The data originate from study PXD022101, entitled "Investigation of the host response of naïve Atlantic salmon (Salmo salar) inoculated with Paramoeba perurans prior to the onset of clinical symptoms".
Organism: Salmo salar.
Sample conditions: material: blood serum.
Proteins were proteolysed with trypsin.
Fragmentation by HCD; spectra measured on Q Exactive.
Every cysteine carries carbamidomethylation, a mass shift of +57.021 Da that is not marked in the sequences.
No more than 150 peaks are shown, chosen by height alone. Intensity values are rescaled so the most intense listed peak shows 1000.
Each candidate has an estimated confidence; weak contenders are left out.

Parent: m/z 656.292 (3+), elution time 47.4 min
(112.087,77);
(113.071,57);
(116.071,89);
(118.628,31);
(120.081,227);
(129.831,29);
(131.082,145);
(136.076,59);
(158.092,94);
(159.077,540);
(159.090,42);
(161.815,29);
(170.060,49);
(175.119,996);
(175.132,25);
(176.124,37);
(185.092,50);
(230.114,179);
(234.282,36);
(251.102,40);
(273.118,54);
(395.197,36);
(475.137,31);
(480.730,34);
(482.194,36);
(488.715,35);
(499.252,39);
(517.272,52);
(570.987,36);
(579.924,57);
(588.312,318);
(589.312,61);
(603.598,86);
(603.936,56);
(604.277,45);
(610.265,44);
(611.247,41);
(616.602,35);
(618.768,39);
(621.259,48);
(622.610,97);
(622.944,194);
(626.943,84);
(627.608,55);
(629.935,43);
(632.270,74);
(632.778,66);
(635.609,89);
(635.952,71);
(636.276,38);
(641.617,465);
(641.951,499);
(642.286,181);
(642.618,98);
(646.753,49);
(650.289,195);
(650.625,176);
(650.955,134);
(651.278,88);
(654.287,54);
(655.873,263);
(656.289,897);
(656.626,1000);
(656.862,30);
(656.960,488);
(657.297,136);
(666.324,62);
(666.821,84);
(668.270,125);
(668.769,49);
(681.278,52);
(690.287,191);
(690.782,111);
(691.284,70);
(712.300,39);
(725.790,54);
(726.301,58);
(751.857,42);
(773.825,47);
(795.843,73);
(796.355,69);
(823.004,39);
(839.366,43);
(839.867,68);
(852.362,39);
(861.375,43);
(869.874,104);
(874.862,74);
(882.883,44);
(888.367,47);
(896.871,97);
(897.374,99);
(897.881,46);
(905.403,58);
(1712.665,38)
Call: TGAFSTTWIGGFDAVQDR with a calcium ion in place of two protons (+37.947 Da) (unlocalised)
Probability: 40%
Also possible: none of these (60%)
Explained peaks:
m/z 656.626: precursor 3+ 13C
m/z 175.119: y1
m/z 656.289: precursor 3+
m/z 159.077: b2
m/z 656.960: precursor 3+ 13C2
m/z 588.312: y5
m/z 120.081: imm. F
m/z 650.289: precursor-H2O 3+
m/z 622.944: y17 3+ 13C
m/z 230.114: b3
m/z 650.625: precursor-H2O 3+ 13C
m/z 131.082: a2
m/z 657.297: precursor 3+ 13C3
m/z 650.955: precursor-H2O 3+ 13C2
m/z 622.610: y17 3+
m/z 158.092: y1-NH3
m/z 651.278: y11 2+
m/z 112.087: imm. R-NH3
m/z 795.843: y14 2+
m/z 589.312: y5 13C
m/z 579.924: y15 3+
m/z 273.118: y2-NH3
m/z 517.272: y4
m/z 888.367: y7
m/z 159.090: imm. W
m/z 176.124: y1 13C